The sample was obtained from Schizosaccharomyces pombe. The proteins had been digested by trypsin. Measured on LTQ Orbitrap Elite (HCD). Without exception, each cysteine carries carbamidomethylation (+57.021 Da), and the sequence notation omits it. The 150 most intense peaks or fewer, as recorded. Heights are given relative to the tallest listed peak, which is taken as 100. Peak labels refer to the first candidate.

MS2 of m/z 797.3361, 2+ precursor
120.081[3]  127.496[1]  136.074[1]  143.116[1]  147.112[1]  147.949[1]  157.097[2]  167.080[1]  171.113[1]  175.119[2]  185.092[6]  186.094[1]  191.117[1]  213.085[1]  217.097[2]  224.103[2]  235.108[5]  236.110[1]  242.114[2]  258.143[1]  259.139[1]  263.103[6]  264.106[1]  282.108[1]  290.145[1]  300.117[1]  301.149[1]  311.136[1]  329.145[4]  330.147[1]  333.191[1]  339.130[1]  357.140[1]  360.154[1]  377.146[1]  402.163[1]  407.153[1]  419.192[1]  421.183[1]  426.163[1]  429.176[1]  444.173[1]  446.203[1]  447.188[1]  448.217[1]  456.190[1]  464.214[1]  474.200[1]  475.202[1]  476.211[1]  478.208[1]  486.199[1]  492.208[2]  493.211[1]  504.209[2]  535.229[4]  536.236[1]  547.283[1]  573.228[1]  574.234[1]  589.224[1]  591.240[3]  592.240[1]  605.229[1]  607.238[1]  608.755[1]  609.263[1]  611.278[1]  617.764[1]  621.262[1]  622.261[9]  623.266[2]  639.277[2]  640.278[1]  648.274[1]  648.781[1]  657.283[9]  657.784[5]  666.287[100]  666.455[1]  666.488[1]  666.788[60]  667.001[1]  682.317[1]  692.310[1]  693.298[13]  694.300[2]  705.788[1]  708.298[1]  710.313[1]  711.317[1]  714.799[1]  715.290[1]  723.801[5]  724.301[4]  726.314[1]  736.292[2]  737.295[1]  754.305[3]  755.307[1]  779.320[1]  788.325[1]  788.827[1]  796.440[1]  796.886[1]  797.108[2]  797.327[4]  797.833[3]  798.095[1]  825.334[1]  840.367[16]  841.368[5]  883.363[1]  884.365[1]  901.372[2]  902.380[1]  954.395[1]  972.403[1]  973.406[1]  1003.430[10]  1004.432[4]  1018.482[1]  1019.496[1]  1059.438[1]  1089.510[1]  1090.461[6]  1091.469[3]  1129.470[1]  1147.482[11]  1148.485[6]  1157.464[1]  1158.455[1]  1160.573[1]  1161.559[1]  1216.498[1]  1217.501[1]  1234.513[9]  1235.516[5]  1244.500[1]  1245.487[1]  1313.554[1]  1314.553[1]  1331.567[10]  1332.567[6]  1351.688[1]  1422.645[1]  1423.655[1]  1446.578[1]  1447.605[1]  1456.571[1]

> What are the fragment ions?
imm F	120.081
imm Y	136.074
internal-PS-CO	157.097
internal-PS-H2O	167.080
y1	175.119
internal-PS	185.092
internal-PS 13C	186.094
internal-DP	213.085
internal-PSG-H2O	224.103
a2	235.108
a2 13C	236.110
internal-PSG	242.114
b2	263.103
b2 13C	264.106
internal-DPS-H2O	282.108
y2	290.145
internal-DPS	300.117
internal-PSGS	329.145
internal-PSGS 13C	330.147
internal-DPSG	357.140
b3	360.154
a4	419.192
y3	421.183
b4-H2O	429.176
b4	447.188
a5	476.211
y4	478.208
b5-H2O	486.199
internal-PSGSY	492.208
internal-PSGSY 13C	493.211
b5	504.209
y5	535.229
y5 13C	536.236
b6-H2O	573.228
b6-H2O 13C	574.234
b6	591.240
b6 13C	592.240
y6-NH3	605.229
y12-H2O²⁺	608.755
y12²⁺	617.764
y6	622.261
y6 13C	623.266
internal-PSGSYF	639.277
internal-PSGSYF 13C	640.278
y13-H2O²⁺	657.283
y13-H2O²⁺ 13C	657.784
y13²⁺	666.287
y13²⁺ 13C	666.788
y7	693.298
y7 13C	694.300
y14-H2O²⁺	714.799
y14-NH3²⁺	715.290
y14²⁺	723.801
y14²⁺ 13C	724.301
a7	726.314
b7-H2O	736.292
b7-H2O 13C	737.295
b7	754.305
b7 13C	755.307
precursor-H2O²⁺	788.325
precursor-H2O²⁺ 13C	788.827
y8	840.367
y8 13C	841.368
b8-H2O	883.363
b8-H2O 13C	884.365
b8	901.372
b8 13C	902.380
b9-H2O	954.395
b9	972.403
b9 13C	973.406
y9	1003.430
y9 13C	1004.432
b10	1059.438
y10	1090.461
y10 13C	1091.469
y11-H2O	1129.470
y11	1147.482
y11 13C	1148.485
y12-H2O	1216.498
y12-H2O 13C	1217.501
y12	1234.513
y12 13C	1235.516
y13-H2O	1313.554
y13-H2O 13C	1314.553
y13	1331.567
y13 13C	1332.567

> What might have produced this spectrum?
FDPSGSYFASGGMDR
Match probability: 0.99

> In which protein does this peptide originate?
Pre-mRNA-splicing factor cwf17 (cwf17, O94620), residues 58 to 72.

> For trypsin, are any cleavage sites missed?
Missed cleavages: none.

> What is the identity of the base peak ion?
The ion observed at m/z 666.287 is y13²⁺. It represents the last 13 residues (PSGSYFASGGMDR), charge 2+.

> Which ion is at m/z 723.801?
m/z 723.801 is assigned as y14²⁺, that is, the last 14 residues (DPSGSYFASGGMDR), charge 2+.